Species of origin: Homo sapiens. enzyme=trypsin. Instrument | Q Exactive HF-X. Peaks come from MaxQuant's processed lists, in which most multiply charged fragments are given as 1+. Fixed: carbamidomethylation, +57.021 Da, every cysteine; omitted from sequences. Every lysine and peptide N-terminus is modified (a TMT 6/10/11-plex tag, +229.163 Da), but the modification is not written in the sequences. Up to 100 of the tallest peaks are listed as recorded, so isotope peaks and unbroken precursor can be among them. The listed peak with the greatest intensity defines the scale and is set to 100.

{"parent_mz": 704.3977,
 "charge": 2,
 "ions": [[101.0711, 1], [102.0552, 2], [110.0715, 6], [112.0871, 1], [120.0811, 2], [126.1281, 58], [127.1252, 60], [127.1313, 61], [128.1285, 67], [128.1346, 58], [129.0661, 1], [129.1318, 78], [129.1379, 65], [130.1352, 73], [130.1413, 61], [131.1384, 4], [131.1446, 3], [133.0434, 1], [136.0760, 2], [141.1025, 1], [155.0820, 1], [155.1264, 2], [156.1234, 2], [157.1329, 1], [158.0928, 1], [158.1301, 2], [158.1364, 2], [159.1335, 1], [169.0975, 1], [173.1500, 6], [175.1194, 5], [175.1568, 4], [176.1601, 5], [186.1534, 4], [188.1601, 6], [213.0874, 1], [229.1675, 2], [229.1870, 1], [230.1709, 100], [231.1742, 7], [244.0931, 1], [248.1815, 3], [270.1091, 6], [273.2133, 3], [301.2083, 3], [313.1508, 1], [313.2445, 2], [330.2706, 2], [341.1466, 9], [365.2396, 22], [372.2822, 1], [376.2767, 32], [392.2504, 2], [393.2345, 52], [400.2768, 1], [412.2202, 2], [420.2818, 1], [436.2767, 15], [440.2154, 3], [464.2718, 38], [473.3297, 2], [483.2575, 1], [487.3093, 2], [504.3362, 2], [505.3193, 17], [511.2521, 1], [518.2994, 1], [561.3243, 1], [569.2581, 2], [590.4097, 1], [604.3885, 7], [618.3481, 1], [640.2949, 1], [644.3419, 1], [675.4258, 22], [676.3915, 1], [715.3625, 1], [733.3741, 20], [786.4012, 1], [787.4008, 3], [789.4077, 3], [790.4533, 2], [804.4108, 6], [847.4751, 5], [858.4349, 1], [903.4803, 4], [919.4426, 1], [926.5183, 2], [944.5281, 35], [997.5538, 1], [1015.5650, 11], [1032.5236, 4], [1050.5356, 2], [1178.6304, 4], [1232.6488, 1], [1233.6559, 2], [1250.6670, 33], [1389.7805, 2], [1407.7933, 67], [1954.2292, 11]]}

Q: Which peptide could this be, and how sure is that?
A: YAPGDAVEK - 99%

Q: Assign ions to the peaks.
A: 376.2767 [y1] | 505.3193 [y2] | 604.3885 [y3] | 675.4258 [y4] | 790.4533 [y5] | 847.4751 [y6] | 944.5281 [y7] | 1015.5650 [y8] | 393.2345 [b1] | 464.2718 [b2] | 561.3243 [b3] | 618.3481 [b4] | 733.3741 [b5] | 804.4108 [b6] | 903.4803 [b7] | 1032.5236 [b8] | 487.3093 [y2-18] | 926.5183 [y7-18] | 997.5538 [y8-18] | 715.3625 [b5-18] | 786.4012 [b6-18] | 365.2396 [a1] | 436.2767 [a2] | 1407.7933 [precursor] | 141.1025 [internal-AP-28] | 155.0820 [internal-PG] | 169.0975 [internal-AP] | 244.0931 [internal-GDA] | 270.1091 [internal-PGD] | 341.1466 [internal-APGD] | 440.2154 [internal-PGDAV] | 569.2581 [internal-PGDAVE] | 102.0552 [immonium E] | 136.0760 [immonium Y] | 230.1709 [intact tag] | 126.1281 [tag reporter] | 127.1252 [tag reporter] | 127.1313 [tag reporter] | 128.1285 [tag reporter] | 128.1346 [tag reporter] | 129.1318 [tag reporter] | 129.1379 [tag reporter] | 130.1352 [tag reporter] | 130.1413 [tag reporter] | 131.1384 [tag reporter] | 131.1446 [tag reporter] | 231.1742 [intact tag M+1]

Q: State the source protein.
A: RNA cytidine acetyltransferase (NAT10, Q9H0A0), residues 471 to 479.

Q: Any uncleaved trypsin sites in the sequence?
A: Zero.

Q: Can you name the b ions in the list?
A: b1, b2, b3, b4, b5, b6, b7 and b8.